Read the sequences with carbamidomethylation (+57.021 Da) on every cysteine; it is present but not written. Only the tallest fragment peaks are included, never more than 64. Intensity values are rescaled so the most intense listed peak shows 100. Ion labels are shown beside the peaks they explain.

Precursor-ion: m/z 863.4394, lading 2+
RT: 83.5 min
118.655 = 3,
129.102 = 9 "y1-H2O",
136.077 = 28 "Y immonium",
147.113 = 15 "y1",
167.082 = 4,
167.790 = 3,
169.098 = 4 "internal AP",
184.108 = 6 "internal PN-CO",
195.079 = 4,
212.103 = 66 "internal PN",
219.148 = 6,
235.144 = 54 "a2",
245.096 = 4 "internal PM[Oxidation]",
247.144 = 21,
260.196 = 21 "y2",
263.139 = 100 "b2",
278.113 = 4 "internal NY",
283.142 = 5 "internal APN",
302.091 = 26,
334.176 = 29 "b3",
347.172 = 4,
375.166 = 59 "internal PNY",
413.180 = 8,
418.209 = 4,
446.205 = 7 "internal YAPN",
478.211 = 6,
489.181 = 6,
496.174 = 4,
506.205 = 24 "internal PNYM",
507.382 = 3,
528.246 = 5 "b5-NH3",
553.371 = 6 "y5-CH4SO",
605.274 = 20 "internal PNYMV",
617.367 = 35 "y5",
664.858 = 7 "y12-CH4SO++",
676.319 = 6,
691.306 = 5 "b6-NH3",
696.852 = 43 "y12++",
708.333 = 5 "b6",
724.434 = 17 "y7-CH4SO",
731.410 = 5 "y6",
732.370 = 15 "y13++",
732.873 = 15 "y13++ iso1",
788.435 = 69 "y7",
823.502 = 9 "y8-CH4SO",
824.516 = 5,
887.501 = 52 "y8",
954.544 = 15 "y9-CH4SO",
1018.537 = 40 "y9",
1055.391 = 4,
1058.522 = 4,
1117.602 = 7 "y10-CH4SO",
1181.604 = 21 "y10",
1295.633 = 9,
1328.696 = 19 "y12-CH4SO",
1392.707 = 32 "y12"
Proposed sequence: VYAPNYMVGNPM[Oxidation]ILK
How sure: very high
Error: +0.7 ppm | Explained intensity: 87% | Bonds covered: 10 of 14 | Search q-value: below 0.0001 | Protein: Succinate-semialdehyde dehydrogenase (BSQ49_00475, A0A3S6QRG7) | Position in protein: 140-154 | Organism: Liquorilactobacillus hordei

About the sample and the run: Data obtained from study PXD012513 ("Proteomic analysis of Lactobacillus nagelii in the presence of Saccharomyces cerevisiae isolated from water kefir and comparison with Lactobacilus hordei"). Sample conditions: organism: Liquorilactobacillus hordei; strain: TMW 1.1822; material: whole culture cells; treatment: none (single culture); time: 10 hour; medium: water kefir medium. Digestion was done with trypsin. The instrument was Q Exactive HF, and the fragmentation method was HCD.